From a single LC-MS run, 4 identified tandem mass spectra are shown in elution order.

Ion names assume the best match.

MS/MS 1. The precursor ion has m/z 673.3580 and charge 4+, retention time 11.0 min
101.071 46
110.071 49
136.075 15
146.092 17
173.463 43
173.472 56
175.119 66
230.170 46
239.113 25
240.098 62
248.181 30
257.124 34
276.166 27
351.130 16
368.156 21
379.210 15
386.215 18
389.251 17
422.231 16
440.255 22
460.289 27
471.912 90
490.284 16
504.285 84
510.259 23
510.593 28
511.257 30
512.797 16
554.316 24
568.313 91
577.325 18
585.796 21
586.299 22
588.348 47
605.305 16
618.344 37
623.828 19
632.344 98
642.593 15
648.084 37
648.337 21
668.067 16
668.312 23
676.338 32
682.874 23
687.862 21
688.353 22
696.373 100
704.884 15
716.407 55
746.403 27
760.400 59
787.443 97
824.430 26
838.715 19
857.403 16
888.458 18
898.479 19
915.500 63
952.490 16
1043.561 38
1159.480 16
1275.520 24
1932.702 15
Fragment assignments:
* 101.071 = imm. Q
* 110.071 = imm. H
* 175.119 = y1
* 230.170 = tag ion
* 257.124 = internal QQ
* 276.166 = y2
* 379.210 = b7+++
* 389.251 = y3
* 440.255 = b5++
* 460.289 = y4
* 504.285 = b6++
* 568.313 = b7++
* 588.348 = y5
* 623.828 = b8-NH3++
* 632.344 = b8++
* 687.862 = b9-NH3++
* 696.373 = b9++
* 716.407 = y6
* 760.400 = b10++
* 787.443 = y7
* 824.430 = b11++
* 888.458 = b12++
* 898.479 = y8-NH3
* 915.500 = y8
* 952.490 = b13++
* 1043.561 = y9
Peptide: (tmt)-RVHEQQQQQQQQQAQQAITR (99%)

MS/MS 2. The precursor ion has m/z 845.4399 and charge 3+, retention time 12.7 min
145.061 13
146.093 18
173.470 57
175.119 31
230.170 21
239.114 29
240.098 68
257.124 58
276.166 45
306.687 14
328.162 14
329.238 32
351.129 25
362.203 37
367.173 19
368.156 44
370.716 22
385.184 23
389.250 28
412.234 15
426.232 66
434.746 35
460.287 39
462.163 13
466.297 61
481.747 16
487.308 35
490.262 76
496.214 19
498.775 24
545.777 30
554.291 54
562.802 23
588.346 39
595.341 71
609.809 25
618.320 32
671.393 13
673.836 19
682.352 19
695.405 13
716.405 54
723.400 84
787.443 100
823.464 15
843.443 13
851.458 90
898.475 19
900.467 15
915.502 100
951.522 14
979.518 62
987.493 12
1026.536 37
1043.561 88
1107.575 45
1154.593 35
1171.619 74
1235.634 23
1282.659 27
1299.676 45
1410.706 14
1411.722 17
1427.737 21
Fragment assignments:
* 175.119 = y1
* 230.170 = tag ion
* 257.124 = internal QQ
* 276.166 = y2
* 328.162 = internal QQA
* 329.238 = b1
* 362.203 = b4++
* 385.184 = internal QQQ
* 389.250 = y3
* 426.232 = b5++
* 460.287 = y4
* 466.297 = b2
* 481.747 = b6-NH3++
* 490.262 = b6++
* 545.777 = b7-NH3++
* 554.291 = b7++
* 588.346 = y5
* 595.341 = b3
* 609.809 = b8-NH3++
* 618.320 = b8++
* 673.836 = b9-NH3++
* 682.352 = b9++
* 695.405 = a4
* 716.405 = y6
* 723.400 = b4
* 787.443 = y7
* 823.464 = a5
* 851.458 = b5
* 898.475 = y8-NH3
* 915.502 = y8
* 951.522 = a6
* 979.518 = b6
* 1026.536 = y9-NH3
* 1043.561 = y9
* 1107.575 = b7
* 1154.593 = y10-NH3
* 1171.619 = y10
* 1235.634 = b8
* 1282.659 = y11-NH3
* 1299.676 = y11
* 1410.706 = y12-NH3
* 1427.737 = y12
Peptide: (tmt)-VHEQQQQQQQQQAQQAITR (99%)

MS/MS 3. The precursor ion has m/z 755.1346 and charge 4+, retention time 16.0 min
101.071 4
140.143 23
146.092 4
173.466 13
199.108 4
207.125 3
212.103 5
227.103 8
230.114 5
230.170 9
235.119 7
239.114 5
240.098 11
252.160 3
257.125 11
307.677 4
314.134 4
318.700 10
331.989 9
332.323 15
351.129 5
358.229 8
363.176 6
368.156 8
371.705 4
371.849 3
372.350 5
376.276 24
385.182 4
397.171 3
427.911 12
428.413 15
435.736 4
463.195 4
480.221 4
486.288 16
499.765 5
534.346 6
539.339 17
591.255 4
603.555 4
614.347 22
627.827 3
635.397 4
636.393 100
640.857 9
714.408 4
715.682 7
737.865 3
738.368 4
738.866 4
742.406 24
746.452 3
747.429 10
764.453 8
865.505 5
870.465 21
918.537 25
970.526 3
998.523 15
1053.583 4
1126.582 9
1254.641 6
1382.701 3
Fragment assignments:
* 101.071 = imm. Q
* 199.108 = internal PE-CO
* 212.103 = internal NP
* 227.103 = internal PE
* 230.114 = internal TQ
* 230.170 = tag ion
* 257.125 = internal QQ
* 314.134 = internal PES
* 318.700 = y3++
* 358.229 = b1
* 376.276 = y1
* 385.182 = internal QQQ
* 486.288 = b2
* 539.339 = y2
* 614.347 = b3
* 636.393 = y3
* 714.408 = a4
* 742.406 = b4
* 747.429 = y4-NH3
* 764.453 = y4
* 865.505 = y5
* 870.465 = b5
* 970.526 = a6
* 998.523 = b6
* 1053.583 = y7
* 1126.582 = b7
* 1254.641 = b8
* 1382.701 = b9
Peptide: (tmt)-QQQQQQQQQQNNPESTTQPYK(tmt) (99%)

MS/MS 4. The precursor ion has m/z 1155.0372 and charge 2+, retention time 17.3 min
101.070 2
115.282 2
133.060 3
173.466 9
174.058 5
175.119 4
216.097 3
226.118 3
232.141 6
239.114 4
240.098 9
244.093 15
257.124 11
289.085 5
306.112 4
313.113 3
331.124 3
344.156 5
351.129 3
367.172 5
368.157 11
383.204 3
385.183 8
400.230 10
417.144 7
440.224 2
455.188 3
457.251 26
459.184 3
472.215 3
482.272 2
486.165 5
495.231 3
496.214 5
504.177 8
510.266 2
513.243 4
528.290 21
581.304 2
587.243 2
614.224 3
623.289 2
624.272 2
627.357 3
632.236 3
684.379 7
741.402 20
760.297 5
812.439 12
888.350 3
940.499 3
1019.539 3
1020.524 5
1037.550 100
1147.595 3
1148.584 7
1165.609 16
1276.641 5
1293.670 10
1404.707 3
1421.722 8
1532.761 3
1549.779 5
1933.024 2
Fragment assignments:
* 101.070 = imm. Q
* 174.058 = b1
* 175.119 = y1
* 216.097 = internal QS
* 226.118 = internal QP
* 232.141 = y2
* 244.093 = internal DQ
* 257.124 = internal QQ
* 289.085 = b2
* 313.113 = internal DQS-H2O
* 331.124 = internal DQS
* 344.156 = internal QSQ
* 383.204 = y4-NH3
* 385.183 = internal QQQ
* 400.230 = y4
* 417.144 = b3
* 440.224 = y5-NH3
* 457.251 = y5
* 459.184 = internal DQSQ
* 472.215 = internal QSQQ
* 486.165 = b4-H2O
* 504.177 = b4
* 510.266 = internal PQAGGV
* 513.243 = internal QQQQ
* 528.290 = y6
* 614.224 = b5-H2O
* 627.357 = y7
* 632.236 = b5
* 684.379 = y8
* 741.402 = y9
* 760.297 = b6
* 812.439 = y10
* 888.350 = b7
* 940.499 = y11
* 1020.524 = y12-NH3
* 1037.550 = y12
* 1148.584 = y13-NH3
* 1165.609 = y13
* 1276.641 = y14-NH3
* 1293.670 = y14
* 1404.707 = y15-NH3
* 1421.722 = y15
* 1532.761 = y16-NH3
* 1549.779 = y16
Peptide: (ac)-MDQSQQQQQQPQAGGVAGPAGR (99%)

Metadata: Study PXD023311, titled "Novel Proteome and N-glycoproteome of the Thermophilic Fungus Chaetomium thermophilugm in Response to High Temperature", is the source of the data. The sample was taken from Thermochaetoides thermophila. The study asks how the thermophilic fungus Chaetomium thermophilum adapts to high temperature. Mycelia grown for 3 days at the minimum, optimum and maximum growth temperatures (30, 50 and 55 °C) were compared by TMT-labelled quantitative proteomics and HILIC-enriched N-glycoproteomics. Conditions of this sample: strain: CGMCC 3.17990; material: mycelium; medium: CCM medium; time: 3 days growth; temperature: 30, 50 and 55 °C mixed in one TMT set; fraction: 1. The peptides result from digestion with trypsin. The instrument in this experiment was Q Exactive Plus; ions were fragmented by HCD.